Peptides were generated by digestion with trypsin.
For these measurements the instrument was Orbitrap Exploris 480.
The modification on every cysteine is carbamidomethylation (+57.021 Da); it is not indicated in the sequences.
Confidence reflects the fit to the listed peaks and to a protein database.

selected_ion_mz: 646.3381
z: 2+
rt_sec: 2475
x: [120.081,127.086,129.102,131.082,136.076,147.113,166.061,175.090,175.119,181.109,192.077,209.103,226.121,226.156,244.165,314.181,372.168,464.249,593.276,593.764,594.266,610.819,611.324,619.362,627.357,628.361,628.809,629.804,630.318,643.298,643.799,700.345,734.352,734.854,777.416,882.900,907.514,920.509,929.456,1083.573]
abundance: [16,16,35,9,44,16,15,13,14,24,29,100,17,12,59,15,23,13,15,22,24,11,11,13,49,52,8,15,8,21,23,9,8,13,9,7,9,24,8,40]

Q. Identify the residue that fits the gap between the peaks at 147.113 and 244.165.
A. Observed 97.052, residue mass 97.053, matched to proline (P).

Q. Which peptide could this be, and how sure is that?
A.
- AHYTLIEGYPK (99%)

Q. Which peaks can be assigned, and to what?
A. 147.113 (y_1) | 244.165 (y_2) | 464.249 (y_4) | 920.509 (y_8) | 1083.573 (y_9) | 610.819 (y_10(2+)) | 209.103 (b_2) | 372.168 (b_3) | 129.102 (y_1-18) | 226.156 (y_2-18) | 181.109 (a_2) | 136.076 (Imm-Y) | 611.324 (y_10(2+) 13C)